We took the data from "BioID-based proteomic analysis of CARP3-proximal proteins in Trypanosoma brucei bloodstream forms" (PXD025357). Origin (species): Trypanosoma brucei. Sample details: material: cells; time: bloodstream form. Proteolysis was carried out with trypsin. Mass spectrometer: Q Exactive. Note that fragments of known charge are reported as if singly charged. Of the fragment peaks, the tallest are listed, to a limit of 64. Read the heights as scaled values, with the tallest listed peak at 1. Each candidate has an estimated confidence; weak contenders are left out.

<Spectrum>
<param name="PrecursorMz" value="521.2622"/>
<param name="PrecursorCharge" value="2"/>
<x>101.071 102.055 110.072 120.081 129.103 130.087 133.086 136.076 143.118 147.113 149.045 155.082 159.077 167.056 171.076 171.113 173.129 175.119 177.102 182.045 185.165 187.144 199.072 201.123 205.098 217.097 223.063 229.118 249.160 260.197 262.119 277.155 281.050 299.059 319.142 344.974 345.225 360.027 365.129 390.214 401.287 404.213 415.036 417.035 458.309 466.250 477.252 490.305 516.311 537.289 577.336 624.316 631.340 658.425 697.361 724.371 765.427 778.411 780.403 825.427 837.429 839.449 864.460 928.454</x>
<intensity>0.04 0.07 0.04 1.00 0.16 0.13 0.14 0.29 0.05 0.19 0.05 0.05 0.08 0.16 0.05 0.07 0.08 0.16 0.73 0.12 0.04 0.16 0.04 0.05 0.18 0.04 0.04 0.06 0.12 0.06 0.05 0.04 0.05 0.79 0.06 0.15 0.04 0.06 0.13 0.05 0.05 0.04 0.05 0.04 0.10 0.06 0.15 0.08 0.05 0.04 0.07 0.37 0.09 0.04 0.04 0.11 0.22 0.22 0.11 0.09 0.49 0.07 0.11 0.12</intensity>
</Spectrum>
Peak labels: 147.113 -> y1, 260.197 -> y2, 477.252 -> y4, 624.316 -> y5, 780.403 -> y7, 837.429 -> y8, 205.098 -> b2, 262.119 -> b3, 319.142 -> b4, 129.103 -> y1-H2O, 130.087 -> y1-NH3, 177.102 -> a2, 365.129 -> int FGC[+57.0215], 120.081 -> imm(F)
Top candidate: GFGGVFGC[+57.0215]IK
Confidence: 99%
Lower-ranked matches: n/a
Mods: carbamidomethylation on C8
Theoretical neutral mass: 1040.5113 Da
Precursor mass error: -1.4 ppm
Protein: ADP/ATP translocase (Tb07.5F10.810, Q57UM4)
Residues: 60-69
Species: Trypanosoma brucei
Order not fixed by the main ion series: G1-F2, G7-C8